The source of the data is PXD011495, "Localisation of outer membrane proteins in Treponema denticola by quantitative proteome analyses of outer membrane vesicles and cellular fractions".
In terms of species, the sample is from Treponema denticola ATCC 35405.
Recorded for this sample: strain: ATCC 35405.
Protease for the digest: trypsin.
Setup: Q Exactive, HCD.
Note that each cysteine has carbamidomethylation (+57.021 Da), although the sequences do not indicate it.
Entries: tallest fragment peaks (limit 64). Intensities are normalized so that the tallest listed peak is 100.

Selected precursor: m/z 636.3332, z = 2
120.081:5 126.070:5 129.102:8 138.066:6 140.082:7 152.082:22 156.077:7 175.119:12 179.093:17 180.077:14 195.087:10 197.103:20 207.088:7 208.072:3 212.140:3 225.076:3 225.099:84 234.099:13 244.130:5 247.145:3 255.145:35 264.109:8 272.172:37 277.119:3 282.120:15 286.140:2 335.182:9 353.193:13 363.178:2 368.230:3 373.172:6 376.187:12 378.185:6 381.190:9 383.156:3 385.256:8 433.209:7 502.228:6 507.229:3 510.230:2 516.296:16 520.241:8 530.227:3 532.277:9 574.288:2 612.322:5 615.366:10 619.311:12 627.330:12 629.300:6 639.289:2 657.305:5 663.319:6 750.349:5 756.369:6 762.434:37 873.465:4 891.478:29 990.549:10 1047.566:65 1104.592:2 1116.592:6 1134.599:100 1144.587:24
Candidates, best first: {"HSGVEFVMIPR": 0.99}
Calculated monoisotopic mass: 1270.6492 Da
Mass error: +2.1 ppm
Protein's organism: Treponema denticola
Identified fragments:
175.119 y(1)
272.172 y(2)
385.256 y(3)
516.296 y(4)
615.366 y(5)
762.434 y(6)
891.478 y(7)
990.549 y(8)
1047.566 y(9)
1134.599 y(10)
225.099 b(2)
282.120 b(3)
381.190 b(4)
510.230 b(5)
657.305 b(6)
756.369 b(7)
255.145 y(2)-NH3
368.230 y(3)-NH3
873.465 y(7)-H2O
1116.592 y(10)-H2O
207.088 b(2)-H2O
264.109 b(3)-H2O
363.178 b(4)-H2O
639.289 b(6)-H2O
197.103 a(2)
353.193 a(4)
627.330 p-H2O 2+
244.130 int. SGV
247.145 int. FV
277.119 int. EF
286.140 int. GVE
373.172 int. SGVE
376.187 int. VEF
378.185 int. FVM
433.209 int. GVEF
507.229 int. EFVM
120.081 imm(F)